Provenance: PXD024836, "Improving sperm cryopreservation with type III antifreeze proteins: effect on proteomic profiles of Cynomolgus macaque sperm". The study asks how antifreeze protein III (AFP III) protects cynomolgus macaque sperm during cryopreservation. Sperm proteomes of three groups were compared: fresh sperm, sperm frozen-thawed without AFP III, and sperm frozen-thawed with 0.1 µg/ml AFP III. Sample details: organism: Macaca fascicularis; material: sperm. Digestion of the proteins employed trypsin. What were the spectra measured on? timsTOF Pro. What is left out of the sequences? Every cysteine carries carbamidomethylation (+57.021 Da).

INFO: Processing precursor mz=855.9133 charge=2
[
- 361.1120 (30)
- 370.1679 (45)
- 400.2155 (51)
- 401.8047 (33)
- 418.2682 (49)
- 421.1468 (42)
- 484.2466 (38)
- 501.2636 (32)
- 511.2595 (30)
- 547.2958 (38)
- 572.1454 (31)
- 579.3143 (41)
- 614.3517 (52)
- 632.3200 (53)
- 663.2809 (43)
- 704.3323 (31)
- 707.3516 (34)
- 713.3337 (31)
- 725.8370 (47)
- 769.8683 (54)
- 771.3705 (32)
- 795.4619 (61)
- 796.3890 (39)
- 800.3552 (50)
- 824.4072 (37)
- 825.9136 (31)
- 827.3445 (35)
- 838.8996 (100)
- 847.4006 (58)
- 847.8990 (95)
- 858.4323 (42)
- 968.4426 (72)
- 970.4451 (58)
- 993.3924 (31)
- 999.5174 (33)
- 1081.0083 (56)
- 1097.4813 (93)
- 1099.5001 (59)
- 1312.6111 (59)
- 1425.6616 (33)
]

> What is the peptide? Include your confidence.
TAINTLENFCEAISK 99%

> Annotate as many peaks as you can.
847.8990: precursor-NH3²⁺ M+1, 1097.4813: y9, 968.4426: y8, 847.4006: precursor-NH3²⁺, 769.8683: y13²⁺, 614.3517: b6, 400.2155: b4, 418.2682: y4, 796.3890: y14-H2O²⁺, 547.2958: y5, 484.2466: b5-NH3, 707.3516: y6, 1425.6616: y12, 501.2636: b5, 704.3323: y12-H2O²⁺, 713.3337: y12²⁺

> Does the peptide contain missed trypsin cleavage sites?
No.

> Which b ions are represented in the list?
b4, b5 and b6.

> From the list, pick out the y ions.
y4, y5, y6, y8, y9, y12 and y13.